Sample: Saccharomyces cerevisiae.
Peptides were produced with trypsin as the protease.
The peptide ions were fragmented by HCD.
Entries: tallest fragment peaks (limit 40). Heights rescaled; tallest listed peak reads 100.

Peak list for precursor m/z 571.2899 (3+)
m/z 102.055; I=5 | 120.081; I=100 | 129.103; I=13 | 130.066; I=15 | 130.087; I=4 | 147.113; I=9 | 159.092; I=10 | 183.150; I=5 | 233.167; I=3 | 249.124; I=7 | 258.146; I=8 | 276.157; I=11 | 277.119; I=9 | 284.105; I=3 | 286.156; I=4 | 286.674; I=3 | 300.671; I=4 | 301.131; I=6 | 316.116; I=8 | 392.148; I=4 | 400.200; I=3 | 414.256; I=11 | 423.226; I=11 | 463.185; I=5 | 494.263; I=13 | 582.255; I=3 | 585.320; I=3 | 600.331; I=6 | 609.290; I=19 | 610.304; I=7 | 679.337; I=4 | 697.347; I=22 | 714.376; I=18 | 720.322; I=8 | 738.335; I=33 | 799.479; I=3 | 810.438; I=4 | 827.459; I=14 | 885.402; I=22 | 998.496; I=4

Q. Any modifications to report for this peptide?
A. The answer is no.

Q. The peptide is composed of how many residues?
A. Length: 13 residues.

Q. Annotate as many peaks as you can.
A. 120.081 [imm(F)]; 738.335 [y6]; 885.402 [y7]; 697.347 [b5-NH3]; 609.290 [y5]; 714.376 [b5]; 827.459 [b6]; 494.263 [y4]; 129.103 [y1-H2O]; 276.157 [y2]; 423.226 [y3]; 414.256 [b3]; 159.092 [imm(W)]; 147.113 [y1]; 277.119 [internal FE]; 316.116 [internal EDA]; 258.146 [y2-H2O]; 720.322 [y6-H2O]; 249.124 [internal FE-CO]; 301.131 [internal WN]; 600.331 [b4]; 102.055 [imm(E)]; 463.185 [internal FEDA]; 286.156 [internal WV]; 392.148 [internal FED]; 810.438 [b6-NH3]; 998.496 [y8]; 300.671 [b4++]; 130.087 [y1-NH3]; 400.200 [internal VWN]

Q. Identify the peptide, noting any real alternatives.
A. KWVWNLFEDAFEK [0.99]

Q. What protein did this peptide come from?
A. 2-oxoglutarate dehydrogenase, mitochondrial (KGD1, P20967), residues 555 to 567.

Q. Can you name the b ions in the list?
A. b3, b4, b5 and b6.

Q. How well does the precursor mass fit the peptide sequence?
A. The calculated value is m/z 571.2875, and the resulting error is +4.2 ppm.

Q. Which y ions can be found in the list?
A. y1, y2, y3, y4, y5, y6, y7 and y8.